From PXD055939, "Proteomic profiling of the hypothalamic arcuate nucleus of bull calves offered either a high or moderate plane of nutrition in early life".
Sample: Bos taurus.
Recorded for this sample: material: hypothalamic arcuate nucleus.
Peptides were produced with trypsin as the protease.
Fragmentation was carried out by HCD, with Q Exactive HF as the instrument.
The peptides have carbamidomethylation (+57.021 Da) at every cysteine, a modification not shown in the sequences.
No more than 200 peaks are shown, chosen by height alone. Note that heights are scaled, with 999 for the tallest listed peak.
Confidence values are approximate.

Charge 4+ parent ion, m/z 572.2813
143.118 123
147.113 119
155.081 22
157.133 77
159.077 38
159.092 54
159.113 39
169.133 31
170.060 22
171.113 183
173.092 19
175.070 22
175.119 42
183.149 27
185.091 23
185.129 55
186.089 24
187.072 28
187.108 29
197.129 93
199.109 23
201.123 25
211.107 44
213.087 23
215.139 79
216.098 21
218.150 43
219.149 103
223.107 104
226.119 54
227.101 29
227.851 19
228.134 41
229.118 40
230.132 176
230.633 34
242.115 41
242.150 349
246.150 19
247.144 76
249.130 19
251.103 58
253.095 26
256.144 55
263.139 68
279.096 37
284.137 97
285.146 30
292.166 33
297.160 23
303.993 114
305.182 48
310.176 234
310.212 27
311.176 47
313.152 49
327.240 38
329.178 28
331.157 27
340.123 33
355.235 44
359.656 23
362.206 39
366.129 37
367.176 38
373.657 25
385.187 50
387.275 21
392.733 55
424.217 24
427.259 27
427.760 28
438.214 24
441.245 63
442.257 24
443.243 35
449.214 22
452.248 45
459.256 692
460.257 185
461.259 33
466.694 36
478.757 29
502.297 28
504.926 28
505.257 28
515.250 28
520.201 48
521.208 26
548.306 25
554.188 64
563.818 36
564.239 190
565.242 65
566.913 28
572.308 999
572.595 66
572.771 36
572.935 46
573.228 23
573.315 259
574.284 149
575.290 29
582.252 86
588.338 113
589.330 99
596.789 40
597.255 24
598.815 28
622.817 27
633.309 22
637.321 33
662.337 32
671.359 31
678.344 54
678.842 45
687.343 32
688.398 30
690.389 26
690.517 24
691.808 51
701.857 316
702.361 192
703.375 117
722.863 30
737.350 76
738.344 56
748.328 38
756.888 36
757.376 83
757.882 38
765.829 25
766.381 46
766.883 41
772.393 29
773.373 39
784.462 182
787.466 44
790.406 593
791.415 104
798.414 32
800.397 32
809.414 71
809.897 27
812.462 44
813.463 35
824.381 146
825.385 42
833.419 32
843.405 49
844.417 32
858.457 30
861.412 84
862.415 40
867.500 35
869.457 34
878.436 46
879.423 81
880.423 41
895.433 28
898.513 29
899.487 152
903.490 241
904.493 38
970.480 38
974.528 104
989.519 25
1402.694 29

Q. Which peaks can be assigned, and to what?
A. y1 = 147.113, y2 = 218.150, y3 = 305.182, y4 = 362.206, y5 = 459.256, y5++ = 230.132, y6 = 574.284, y7 = 737.350, y8 = 824.381, b5 = 582.252, b8 = 879.423, y2-NH3 = 201.123, y4-NH3++ = 173.092, y5-H2O = 441.245, b4-H2O = 449.214, b5-H2O = 564.239, b7-H2O = 748.328, b8-H2O = 861.412, b9-H2O = 989.519, b11-NH3++ = 637.321, b12-H2O++ = 687.343, b13-H2O++ = 722.863, b14-H2O++ = 766.381, a2 = 215.139, internal-GSA = 216.098, internal-PGS = 242.115, internal-PGSA = 313.152, internal-SHD = 340.123, internal-SYD = 366.129, internal-PWT-H2O = 367.176, internal-PWT = 385.187, Imm-W = 159.092, y5++ M+1 = 230.633, y5 M+1 = 460.257, y5 M+2 = 461.259, b5-H2O M+1 = 565.242, y6 M+1 = 575.290, b14-H2O++ M+1 = 766.883, y8 M+1 = 825.385, b8-H2O M+1 = 862.415, b8 M+1 = 880.423

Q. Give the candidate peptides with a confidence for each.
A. EISHDPSLKPWTASYDPGSAK (prob. 99%)

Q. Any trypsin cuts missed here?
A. No missed sites.

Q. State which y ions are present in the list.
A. y1, y2, y3, y4, y5, y6, y7 and y8.

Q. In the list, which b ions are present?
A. b5 and b8.

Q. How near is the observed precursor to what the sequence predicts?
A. The m/z calculates to 572.2814, so the error is -0.1 ppm.